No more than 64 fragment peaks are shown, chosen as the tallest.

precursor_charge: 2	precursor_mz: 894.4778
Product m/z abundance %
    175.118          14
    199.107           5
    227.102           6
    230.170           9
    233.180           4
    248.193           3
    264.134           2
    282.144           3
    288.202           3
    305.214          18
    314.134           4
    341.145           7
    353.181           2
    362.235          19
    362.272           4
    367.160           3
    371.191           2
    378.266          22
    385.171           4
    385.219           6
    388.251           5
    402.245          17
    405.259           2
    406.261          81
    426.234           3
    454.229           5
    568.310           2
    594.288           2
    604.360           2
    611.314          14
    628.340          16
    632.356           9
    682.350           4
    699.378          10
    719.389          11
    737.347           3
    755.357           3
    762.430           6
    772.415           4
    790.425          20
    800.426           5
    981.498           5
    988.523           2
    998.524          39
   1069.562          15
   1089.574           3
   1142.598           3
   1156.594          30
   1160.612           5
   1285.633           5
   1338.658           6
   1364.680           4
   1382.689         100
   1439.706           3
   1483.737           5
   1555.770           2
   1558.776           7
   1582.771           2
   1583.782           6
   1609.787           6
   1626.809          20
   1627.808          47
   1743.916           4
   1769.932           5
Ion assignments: 175.118: y1, 288.202: y2, 402.245: y3, 628.340: y5, 699.378: y6, 800.426: y7, 998.524: y9, 1069.562: y10, 1156.594: y11, 1285.633: y12, 1382.689: y13, 406.261: b1, 632.356: b3, 719.389: b4, 790.425: b5, 988.523: b7, 1089.574: b8, 1160.612: b9, 385.219: y3-NH3, 611.314: y5-NH3, 682.350: y6-NH3, 981.498: y9-NH3, 1364.680: y13-H2O, 772.415: b5-H2O, 1142.598: b9-H2O, 378.266: a1, 604.360: a3, 762.430: a5, 199.107: internal PT, 227.102: internal PE, 314.134: internal PES, 341.145: internal PEN, 371.191: internal APTT, 385.171: internal PESA, 454.229: internal PENL, 305.214: whole tag
Putative peptide: (tmtpro)-TPESAPTTAPENLR - very strong
Formula: C70[13C]7H127N19[15N]2O27 | Theoretical neutral mass: 1786.9386 Da | Precursor error: +1.4 ppm | Bond coverage: 11 of 13 | Observed mass: 1786.941 Da

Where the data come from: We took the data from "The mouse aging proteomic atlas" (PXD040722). The biological material was derived from Mus musculus. Sample details: strain: C57BL/6J; genotype: wild type; mixed in run: ages 6, 15, 24 and 30 months. Peptides were produced with trypsin as the protease. Measured on Orbitrap Fusion Lumos.